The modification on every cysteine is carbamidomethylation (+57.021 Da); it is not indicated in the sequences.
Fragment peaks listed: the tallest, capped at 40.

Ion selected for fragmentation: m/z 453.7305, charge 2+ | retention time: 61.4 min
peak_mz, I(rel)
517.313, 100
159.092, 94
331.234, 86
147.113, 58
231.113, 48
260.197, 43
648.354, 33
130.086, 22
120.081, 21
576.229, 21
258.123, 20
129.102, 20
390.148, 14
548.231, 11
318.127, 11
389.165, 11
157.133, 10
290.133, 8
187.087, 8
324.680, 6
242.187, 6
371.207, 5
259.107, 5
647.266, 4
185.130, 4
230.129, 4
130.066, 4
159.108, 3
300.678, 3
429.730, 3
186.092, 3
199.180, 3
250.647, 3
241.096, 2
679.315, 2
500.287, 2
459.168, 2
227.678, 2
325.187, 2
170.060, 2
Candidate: (-18.01)-EFMWALK - 0.75 or another sequence or form - 0.25
Fragment matches: 120.081 F immonium, 129.102 y1-18, 130.086 y1-17, 147.113 y1, 157.133 internal AL-28, 159.092 W immonium, 185.130 internal AL, 230.129 internal WA-28, 231.113 a2, 241.096 b2-18, 242.187 y2-18, 250.647 y4-17^2, 258.123 internal WA, 259.107 b2, 260.197 y2, 290.133 internal MW-28, 318.127 internal MW, 324.680 y5^2, 331.234 y3, 371.207 internal WAL, 389.165 internal MWA, 390.148 b3, 500.287 y4-17, 517.313 y4, 548.231 a4, 576.229 b4, 647.266 b5, 648.354 y5

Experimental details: In terms of species, the sample is from Homo sapiens. Sample conditions: material: colon biopsy tissue; clinical group: severe ulcerative colitis; treatment: none (no infliximab history). The peptides result from digestion with trypsin. Fragmentation: HCD; instrument: Orbitrap Exploris 480.